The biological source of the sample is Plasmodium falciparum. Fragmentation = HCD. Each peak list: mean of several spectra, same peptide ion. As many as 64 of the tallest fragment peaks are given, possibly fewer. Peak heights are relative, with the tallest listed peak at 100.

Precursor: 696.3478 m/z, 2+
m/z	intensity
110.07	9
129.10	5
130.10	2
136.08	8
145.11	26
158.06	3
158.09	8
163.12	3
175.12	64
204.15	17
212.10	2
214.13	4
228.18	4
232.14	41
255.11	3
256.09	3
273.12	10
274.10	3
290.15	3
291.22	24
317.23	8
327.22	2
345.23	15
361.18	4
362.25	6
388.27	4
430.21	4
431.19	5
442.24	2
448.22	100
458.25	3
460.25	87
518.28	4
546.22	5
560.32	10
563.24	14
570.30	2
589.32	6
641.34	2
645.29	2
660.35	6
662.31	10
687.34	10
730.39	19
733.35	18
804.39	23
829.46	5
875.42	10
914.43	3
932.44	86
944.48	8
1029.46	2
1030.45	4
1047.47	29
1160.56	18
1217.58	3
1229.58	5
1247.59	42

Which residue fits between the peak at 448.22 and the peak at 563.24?
The peaks are 115.02 apart, matching aspartate (D) with residue mass 115.03.

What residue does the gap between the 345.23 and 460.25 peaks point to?
The distance between the peaks is 115.02, which fits the residue mass of aspartate (D), 115.03.

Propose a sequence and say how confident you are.
(+144.10)-SLDGAAAVDSADR 0.99

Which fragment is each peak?
145.11 (tag ion), 158.09 (y1-NH3), 175.12 (y1), 204.15 (a1), 232.14 (b1), 256.09 (int DSA-H2O), 273.12 (y2-NH3), 274.10 (int DSA), 290.15 (y2), 317.23 (a2), 327.22 (b2-H2O), 345.23 (b2), 361.18 (y3), 430.21 (y4-H2O), 431.19 (y4-NH3), 442.24 (b3-H2O), 448.22 (y4), 460.25 (b3), 546.22 (y5-NH3), 563.24 (y5), 570.30 (b5-H2O), 641.34 (b6-H2O), 645.29 (y6-NH3), 662.31 (y6), 687.34 (p-H2O 2+), 730.39 (b7), 733.35 (y7), 804.39 (y8), 829.46 (b8), 875.42 (y9), 914.43 (y10-H2O), 932.44 (y10), 944.48 (b9), 1029.46 (y11-H2O), 1030.45 (y11-NH3), 1047.47 (y11), 1160.56 (y12), 1217.58 (b12)